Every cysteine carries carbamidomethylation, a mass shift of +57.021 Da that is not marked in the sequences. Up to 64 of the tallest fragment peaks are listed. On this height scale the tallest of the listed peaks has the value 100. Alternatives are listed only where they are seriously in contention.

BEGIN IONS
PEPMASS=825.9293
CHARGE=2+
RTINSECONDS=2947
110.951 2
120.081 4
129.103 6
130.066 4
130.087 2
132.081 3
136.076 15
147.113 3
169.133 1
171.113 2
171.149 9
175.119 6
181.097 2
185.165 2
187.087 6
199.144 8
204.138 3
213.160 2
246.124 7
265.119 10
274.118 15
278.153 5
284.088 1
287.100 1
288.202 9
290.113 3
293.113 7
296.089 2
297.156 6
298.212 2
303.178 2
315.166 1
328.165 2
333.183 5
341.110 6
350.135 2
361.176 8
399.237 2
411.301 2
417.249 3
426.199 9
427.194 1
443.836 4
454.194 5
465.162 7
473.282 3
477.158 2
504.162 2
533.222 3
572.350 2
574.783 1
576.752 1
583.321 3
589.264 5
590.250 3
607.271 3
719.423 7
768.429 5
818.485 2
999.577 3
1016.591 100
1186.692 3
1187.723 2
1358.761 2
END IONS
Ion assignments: {"y1 +R": 175.119, "y3 +AG": 303.178, "y5 +AV": 473.282, "y6 +V": 572.350, "y7 +F": 719.423, "y8 +V": 818.485, "y10 +PT": 1016.591, "y12 +GI": 1186.692, "b2 +YE": 293.113, "b3 +G": 350.135, "b4 +D": 465.162, "a2": 265.119, "internal-GI": 171.113, "internal-VFVA": 417.249, "immonium F": 120.081, "immonium Y": 136.076}
Call: YEGDGIPTVFVAVAGR
Probability: 99%
Runners-up: nothing close
Modified residues: none | Formula: C75H115N19O23 | Precursor mass error: +1.7 ppm | Matched intensity: 49% | Protein match: Bifunctional phosphoribosylaminoimidazole carboxylase/phosphoribosylaminoimidazole succinocarboxamide synthetase (PAICS, P22234) | Taxon: Homo sapiens | Order not fixed by the main ion series: Y1-E2, G5-I6, P7-T8, A12-V13, A14-G15

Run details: Species: Homo sapiens. Tandem mass spectra were obtained by HCD.